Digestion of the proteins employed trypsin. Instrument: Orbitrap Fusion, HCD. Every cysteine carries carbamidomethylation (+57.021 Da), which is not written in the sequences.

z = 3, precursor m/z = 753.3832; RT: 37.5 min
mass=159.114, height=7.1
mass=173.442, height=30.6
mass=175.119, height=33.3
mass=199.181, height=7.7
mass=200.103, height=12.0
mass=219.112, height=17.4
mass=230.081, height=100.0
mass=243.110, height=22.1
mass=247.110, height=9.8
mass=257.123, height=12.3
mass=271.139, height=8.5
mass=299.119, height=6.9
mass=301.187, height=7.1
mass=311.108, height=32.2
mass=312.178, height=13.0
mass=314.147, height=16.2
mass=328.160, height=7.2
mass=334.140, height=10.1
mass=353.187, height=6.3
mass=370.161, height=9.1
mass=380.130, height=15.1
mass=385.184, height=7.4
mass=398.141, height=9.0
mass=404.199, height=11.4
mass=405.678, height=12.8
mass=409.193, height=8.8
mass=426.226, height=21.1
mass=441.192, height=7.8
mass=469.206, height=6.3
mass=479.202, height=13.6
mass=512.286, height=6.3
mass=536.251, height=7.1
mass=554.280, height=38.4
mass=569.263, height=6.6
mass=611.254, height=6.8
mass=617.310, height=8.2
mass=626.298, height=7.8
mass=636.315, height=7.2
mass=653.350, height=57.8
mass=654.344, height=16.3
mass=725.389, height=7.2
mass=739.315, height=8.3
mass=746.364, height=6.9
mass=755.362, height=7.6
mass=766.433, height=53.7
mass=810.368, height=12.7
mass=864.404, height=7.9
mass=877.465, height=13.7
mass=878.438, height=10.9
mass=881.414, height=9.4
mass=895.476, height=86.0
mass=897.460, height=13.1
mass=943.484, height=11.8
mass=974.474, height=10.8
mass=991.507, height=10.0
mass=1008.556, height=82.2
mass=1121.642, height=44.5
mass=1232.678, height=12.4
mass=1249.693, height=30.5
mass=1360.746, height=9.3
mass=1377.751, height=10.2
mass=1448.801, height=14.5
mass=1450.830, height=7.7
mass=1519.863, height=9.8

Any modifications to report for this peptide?
Yes, the peptide carries oxidation on M2.

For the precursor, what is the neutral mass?
It is 2257.128 Da, since (m/z − 1.00728) × 3 gives that value.

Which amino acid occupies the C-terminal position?
The residue is arginine (R).

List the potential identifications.
  YM[Oxidation]SVNQAAQQLLEIVQNHR, 0.99

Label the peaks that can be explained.
- 175.119: y(1)
- 312.178: y(2)
- 426.226: y(3)
- 554.280: y(4)
- 653.350: y(5)
- 766.433: y(6)
- 895.476: y(7)
- 1008.556: y(8)
- 1121.642: y(9)
- 1249.693: y(10)
- 1377.751: y(11)
- 1448.801: y(12)
- 1519.863: y(13)
- 311.108: b(2)
- 398.141: b(3)
- 611.254: b(5)
- 739.315: b(6)
- 409.193: y(3)-NH3
- 636.315: y(5)-NH3
- 877.465: y(7)-H2O
- 878.438: y(7)-NH3
- 1232.678: y(10)-NH3
- 1360.746: y(11)-NH3
- 247.110: b(2)-CH4SO
- 334.140: b(3)-CH4SO
- 380.130: b(3)-H2O
- 479.202: b(4)-H2O
- 200.103: internal-QA
- 243.110: internal-NQ
- 257.123: internal-QQ
- 271.139: internal-QAA
- 314.147: internal-NQA
- 328.160: internal-AQQ
- 385.184: internal-NQAA

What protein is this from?
Diphthine methyl ester synthase (Dph5, Q9CWQ0), residues 187 to 205.